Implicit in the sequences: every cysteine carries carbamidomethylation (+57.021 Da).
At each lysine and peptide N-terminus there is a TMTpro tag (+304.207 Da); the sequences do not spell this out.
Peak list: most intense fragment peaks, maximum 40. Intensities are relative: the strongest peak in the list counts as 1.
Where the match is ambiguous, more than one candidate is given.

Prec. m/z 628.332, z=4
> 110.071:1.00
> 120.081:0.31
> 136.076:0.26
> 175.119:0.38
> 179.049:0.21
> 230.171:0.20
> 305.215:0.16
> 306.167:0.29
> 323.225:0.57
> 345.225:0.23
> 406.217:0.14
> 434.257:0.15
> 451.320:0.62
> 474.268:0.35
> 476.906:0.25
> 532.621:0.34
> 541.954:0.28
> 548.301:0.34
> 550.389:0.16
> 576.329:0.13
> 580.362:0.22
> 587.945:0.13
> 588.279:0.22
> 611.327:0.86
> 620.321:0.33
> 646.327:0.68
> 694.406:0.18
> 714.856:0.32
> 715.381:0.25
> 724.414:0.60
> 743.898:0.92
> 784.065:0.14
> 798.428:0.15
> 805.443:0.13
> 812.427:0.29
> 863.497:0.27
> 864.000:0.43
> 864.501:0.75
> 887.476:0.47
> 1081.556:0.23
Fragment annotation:
y1	451.320
y2	580.362
y3	694.406
b1	434.257
b3	620.321
b9^2+	646.327
b10^2+	714.856
b10^3+	476.906
y4-NH3	805.443
immonium H	110.071
immonium F	120.081
intact tag	305.215
Call: EADSREDAIHFLQNEK
Confidence: very likely
Alternatives: none in contention
Modifications: only the fixed ones | Elemental formula: C96[13C]14H174N26[15N]4O36 | Bond coverage: 7 of 15 | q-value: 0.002 | From protein: Golgin subfamily A member 3 (Golga3, P55937) | Position in protein: 756-771

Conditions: Organism: Mus musculus. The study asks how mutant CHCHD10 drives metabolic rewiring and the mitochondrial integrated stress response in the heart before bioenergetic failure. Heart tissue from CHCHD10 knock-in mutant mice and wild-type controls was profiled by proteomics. Conditions of this sample: material: heart. Digestion protease: trypsin. The measurements used Orbitrap Fusion Lumos as the mass spectrometer and HCD for fragmentation.